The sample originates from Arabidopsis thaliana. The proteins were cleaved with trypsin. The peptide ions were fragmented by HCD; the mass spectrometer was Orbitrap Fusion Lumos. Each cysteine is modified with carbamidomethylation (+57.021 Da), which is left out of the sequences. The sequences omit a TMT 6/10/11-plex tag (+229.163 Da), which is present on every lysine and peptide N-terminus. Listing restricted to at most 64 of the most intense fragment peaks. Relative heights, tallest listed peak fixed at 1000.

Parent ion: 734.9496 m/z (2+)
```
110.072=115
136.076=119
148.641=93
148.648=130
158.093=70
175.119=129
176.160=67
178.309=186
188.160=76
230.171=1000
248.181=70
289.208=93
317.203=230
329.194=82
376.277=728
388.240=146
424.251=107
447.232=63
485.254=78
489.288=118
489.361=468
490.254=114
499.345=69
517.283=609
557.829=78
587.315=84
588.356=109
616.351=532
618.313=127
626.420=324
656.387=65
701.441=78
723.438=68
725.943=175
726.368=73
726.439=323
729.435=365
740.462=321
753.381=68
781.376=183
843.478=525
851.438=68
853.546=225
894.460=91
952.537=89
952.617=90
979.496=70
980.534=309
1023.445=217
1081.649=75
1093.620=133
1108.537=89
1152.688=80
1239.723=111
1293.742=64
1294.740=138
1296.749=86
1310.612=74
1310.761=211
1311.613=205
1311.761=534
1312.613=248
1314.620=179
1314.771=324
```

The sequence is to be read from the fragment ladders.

The uncharged mass of the precursor at m/z 734.9496 (2+) is 1467.885 Da.

y fragments, read from the C-terminus, starting with one water and one proton (19.018):
y1 376.277: +357.259 = K(+229.16)
y2 489.361: +113.084 = L/I
y3 626.420: +137.059 = H
y4 740.462: +114.042 = N
y5 853.546: +113.084 = L/I
y6 952.617: +99.071 = V
y7 1081.649: +129.032 = E
y8 1152.688: +71.039 = A
Taking the last y ion from MH+ leaves 316.20 = S with the terminal +229.16

Reading from the N-terminal end, the b series starts at a proton (1.007):
b1 317.203: +316.196 = S with the terminal +229.16
b2 388.240: +71.037 = A
b3 517.283: +129.043 = E
b4 616.351: +99.068 = V
b5 729.435: +113.084 = L/I
b6 843.478: +114.043 = N
b7 980.534: +137.056 = H
b8 1093.620: +113.086 = L/I
Subtracting water and the last b ion from MH+: 357.26 = K(+229.16)

Sequence matched: SAEVINHLK (theoretical mass 1467.882 Da). The mass differences alone cannot distinguish L from I.

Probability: 99%
Peaks accounted for:
376.277	y_1 +K
489.361	y_2 +L
626.420	y_3 +H
740.462	y_4 +N
853.546	y_5 +I
952.617	y_6 +V
1081.649	y_7 +E
1152.688	y_8 +A
317.203	b_1 +S
388.240	b_2 +A
517.283	b_3 +E
616.351	b_4 +V
729.435	b_5 +I
843.478	b_6 +N
980.534	b_7 +H
1093.620	b_8 +L
723.438	y_4-17
289.208	a_1
489.288	a_3
588.356	a_4
701.441	a_5
952.537	a_7
725.943	parent-18^2
726.439	parent-17^2
110.072	imm H
230.171	whole tag